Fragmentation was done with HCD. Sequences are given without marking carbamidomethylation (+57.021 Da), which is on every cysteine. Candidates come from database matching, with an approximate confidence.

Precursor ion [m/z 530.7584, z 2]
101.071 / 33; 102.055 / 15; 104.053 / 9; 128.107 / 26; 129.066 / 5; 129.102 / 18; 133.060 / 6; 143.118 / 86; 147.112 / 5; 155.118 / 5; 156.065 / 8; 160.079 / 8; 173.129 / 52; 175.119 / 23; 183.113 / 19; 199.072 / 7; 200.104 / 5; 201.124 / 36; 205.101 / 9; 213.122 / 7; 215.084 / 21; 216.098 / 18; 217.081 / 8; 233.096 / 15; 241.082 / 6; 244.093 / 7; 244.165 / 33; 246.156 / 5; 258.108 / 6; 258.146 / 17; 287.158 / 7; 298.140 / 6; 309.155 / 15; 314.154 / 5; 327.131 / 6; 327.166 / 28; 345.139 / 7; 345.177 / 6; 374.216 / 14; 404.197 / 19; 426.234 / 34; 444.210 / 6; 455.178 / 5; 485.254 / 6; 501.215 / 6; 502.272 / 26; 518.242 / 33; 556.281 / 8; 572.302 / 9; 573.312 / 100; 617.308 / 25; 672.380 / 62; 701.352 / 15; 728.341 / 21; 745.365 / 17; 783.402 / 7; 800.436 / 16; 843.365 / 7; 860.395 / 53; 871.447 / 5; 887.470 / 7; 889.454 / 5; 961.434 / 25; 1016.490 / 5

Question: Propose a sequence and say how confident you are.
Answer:
* VTDQVNCPK, secure

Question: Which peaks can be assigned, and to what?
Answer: {"101.071": "Imm-Q", "129.102": "y1-H2O", "147.112": "y1", "173.129": "a2", "183.113": "b2-H2O", "201.124": "b2", "244.165": "y2", "298.140": "b3-H2O", "309.155": "y5++", "327.131": "int. TDQ-H2O", "345.139": "int. TDQ", "404.197": "y3", "444.210": "b4", "501.215": "y4-NH3", "518.242": "y4", "617.308": "y5", "728.341": "y6-NH3", "745.365": "y6", "843.365": "y7-NH3", "860.395": "y7", "961.434": "y8"}